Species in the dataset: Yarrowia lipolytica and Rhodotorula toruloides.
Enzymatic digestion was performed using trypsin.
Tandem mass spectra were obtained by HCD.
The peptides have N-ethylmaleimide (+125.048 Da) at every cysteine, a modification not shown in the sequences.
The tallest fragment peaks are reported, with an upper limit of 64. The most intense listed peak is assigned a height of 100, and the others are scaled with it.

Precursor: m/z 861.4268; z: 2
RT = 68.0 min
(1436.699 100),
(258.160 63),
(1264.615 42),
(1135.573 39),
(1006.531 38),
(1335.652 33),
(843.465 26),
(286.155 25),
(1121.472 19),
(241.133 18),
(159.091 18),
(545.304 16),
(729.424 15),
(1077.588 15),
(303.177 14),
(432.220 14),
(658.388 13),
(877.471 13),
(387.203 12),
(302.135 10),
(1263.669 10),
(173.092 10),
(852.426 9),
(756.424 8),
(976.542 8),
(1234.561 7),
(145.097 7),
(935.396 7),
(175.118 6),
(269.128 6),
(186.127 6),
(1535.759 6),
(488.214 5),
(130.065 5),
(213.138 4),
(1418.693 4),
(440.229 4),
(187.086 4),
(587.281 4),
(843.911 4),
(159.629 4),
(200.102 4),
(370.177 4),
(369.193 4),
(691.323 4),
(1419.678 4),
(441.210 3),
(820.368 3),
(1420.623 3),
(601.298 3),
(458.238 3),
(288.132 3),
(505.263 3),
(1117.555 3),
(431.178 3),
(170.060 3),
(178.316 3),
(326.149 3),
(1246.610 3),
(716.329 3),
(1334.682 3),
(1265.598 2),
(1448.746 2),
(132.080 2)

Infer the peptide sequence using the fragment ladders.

In neutral form, the 2+ precursor at m/z 861.4268 has a mass of 1720.839 Da.

In the y series, reading runs from the C-terminus and begins at water plus a proton (19.018):
y1 175.118: +156.100 = R
y2 303.177: +128.059 = Q
y3 432.220: +129.043 = E
y4 545.304: +113.084 = L/I
y5 658.388: +113.084 = L/I
y6 729.424: +71.036 = A
y7 843.465: +114.041 = N
y8 1006.531: +163.066 = Y
y9 1135.573: +129.042 = E
y10 1264.615: +129.042 = E
y11 1335.652: +71.037 = A
y12 1436.699: +101.047 = T
y13 1535.759: +99.060 = V
Gap from the last y ion to MH+: 186.09 = W

b series, read from the N-terminus, beginning at a proton (1.007):
b2 286.155: +285.148 = a gap, perhaps E + R, or V + W
b3 387.203: +101.048 = T
b4 458.238: +71.035 = A
b5 587.281: +129.043 = E
b6 716.329: +129.048 = E
b ion 1419.678: +703.349 = an unread stretch
Going from the last b ion to the whole peptide (MH+ minus water): 284.16 = a gap, perhaps Q + R

Answer: the peptide is WVTAEEYNALLEQR, with calculated mass 1720.842 Da. These steps cannot tell L from I.

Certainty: confident
Peak identities: internal TA-CO = 145.097; imm(W) = 159.091; internal TA = 173.092; y1 = 175.118; a2 = 258.160; b2 = 286.155; internal TAE = 302.135; y2 = 303.177; b3-H2O = 369.193; b3 = 387.203; internal TAEE = 431.178; y3 = 432.220; b4-H2O = 440.229; b4 = 458.238; y4 = 545.304; b5 = 587.281; y5 = 658.388; b6 = 716.329; y6 = 729.424; y7 = 843.465; precursor-H2O++ = 852.426; y8 = 1006.531; y9-H2O = 1117.555; y9 = 1135.573; y10-H2O = 1246.610; y10 = 1264.615; y11 = 1335.652; y12-H2O = 1418.693; b12 = 1419.678; y12 = 1436.699; y13 = 1535.759